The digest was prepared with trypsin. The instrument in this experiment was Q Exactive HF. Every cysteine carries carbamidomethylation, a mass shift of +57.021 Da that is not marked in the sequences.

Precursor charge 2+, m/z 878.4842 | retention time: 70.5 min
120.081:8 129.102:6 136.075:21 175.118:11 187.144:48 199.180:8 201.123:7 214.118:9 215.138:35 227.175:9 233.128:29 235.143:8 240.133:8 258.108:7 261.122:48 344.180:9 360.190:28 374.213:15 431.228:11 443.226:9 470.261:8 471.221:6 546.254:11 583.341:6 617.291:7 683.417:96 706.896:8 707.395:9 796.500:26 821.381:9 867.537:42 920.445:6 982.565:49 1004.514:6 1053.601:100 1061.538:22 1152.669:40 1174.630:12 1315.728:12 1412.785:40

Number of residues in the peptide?
Number of residues: 16.

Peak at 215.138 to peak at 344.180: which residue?
That is a gap of 129.042, so it matches glutamate (E) (residue mass 129.043).

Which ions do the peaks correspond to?
175.12	y1
374.21	y3
683.42	y6
796.50	y7
867.54	y8
982.57	y9
1053.60	y10
1152.67	y11
1315.73	y12
1412.79	y13
706.90	y13^2
215.14	b2
344.18	b3
187.14	a2
233.13	int. PY-CO
258.11	int. ADA
261.12	int. PY
360.19	int. PYV
431.23	int. PYVA
546.25	int. PYVAD
617.29	int. PYVADA
136.08	imm Y
707.40	y13^2+i

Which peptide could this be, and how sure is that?
1. TLEPYVADALPVIAQR (prob. 0.99)